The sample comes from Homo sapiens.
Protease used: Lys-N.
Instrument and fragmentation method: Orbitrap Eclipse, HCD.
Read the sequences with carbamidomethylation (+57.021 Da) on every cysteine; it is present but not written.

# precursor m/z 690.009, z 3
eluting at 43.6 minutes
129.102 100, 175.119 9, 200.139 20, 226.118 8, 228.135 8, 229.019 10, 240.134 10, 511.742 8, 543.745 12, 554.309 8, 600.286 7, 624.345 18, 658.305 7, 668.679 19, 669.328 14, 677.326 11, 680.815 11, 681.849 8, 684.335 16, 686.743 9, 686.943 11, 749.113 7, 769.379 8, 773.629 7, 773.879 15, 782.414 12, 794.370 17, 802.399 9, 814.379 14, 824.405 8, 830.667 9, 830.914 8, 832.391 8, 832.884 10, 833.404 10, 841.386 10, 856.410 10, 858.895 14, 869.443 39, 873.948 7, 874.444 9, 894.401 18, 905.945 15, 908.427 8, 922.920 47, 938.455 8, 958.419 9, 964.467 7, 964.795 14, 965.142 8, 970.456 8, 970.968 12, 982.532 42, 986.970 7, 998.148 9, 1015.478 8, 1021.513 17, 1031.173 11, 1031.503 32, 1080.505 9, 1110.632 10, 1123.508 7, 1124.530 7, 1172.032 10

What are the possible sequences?
KEVSM[Oxidation]DDHKLSLDELHR
ID confidence: confident, 99%

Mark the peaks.
y1: 175.119
b2-H2O: 240.134
b9²⁺: 543.745
y4: 554.309
b10²⁺: 600.286
y10²⁺: 624.345
parent-CH4SO³⁺: 668.679
y5: 669.328
y11²⁺: 681.849
parent-NH3³⁺: 684.335
y6: 782.414
y14-CH4SO²⁺: 824.405
y14²⁺: 856.410
y7: 869.443
y15²⁺: 905.945
b16-H2O²⁺: 938.455
y16²⁺: 970.456
y8: 982.532
y9: 1110.632

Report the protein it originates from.
Sodium/potassium-transporting ATPase subunit alpha-1 (ATP1A1, P05023), residues 37 to 53.

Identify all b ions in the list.
b9 and b10.

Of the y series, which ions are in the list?
y1, y4, y5, y6, y7, y8, y9, y10, y11, y14, y15 and y16.

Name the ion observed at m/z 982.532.
The signal at m/z 982.532 corresponds to y8, namely the last 8 residues (LSLDELHR), charge 1+.